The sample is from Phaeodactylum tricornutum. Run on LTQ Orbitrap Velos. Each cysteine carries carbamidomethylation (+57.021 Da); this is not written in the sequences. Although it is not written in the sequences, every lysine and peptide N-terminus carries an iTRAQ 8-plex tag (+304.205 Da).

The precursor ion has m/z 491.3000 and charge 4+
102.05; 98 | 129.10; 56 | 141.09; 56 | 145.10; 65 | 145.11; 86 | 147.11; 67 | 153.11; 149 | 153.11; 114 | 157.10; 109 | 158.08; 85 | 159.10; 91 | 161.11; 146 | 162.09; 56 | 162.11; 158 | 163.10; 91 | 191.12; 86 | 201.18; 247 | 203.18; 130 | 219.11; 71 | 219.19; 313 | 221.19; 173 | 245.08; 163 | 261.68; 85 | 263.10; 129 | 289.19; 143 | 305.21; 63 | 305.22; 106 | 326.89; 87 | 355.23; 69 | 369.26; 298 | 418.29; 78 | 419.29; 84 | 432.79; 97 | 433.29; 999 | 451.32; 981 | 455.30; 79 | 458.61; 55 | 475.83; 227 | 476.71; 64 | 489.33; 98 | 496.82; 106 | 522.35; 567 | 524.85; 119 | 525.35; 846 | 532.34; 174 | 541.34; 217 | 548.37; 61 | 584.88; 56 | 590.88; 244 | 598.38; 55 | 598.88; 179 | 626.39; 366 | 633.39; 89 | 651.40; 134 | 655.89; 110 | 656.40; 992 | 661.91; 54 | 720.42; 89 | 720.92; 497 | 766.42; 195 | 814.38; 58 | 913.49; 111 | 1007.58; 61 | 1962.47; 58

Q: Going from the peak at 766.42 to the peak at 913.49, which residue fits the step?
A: A residue mass of 147.07, that of phenylalanine (F), matches the observed gap of 147.07.

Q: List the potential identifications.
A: {"KQIAFDEAK": "firm"}

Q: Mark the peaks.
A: 102.05 imm E, 191.12 internal AF-CO, 219.11 internal AF, 245.08 internal DE, 261.68 y2 2+, 263.10 internal FD, 305.22 intact tag, 369.26 b1 2+, 433.29 b2 2+, 451.32 y1, 522.35 y2, 525.35 b4 2+, 598.88 b5 2+, 633.39 y3-H2O, 651.40 y3, 656.40 b6 2+, 720.92 b7 2+, 766.42 y4, 913.49 y5

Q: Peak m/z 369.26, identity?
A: It is b1 2+ at m/z 369.26: the first residue (K), charge 2+.

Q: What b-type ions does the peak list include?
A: b1, b2, b4, b5, b6 and b7.

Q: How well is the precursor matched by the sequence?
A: Taking 491.3001 as the calculated m/z, the error equals -0.3 ppm.

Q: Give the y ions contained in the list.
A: y1, y2, y3, y4 and y5.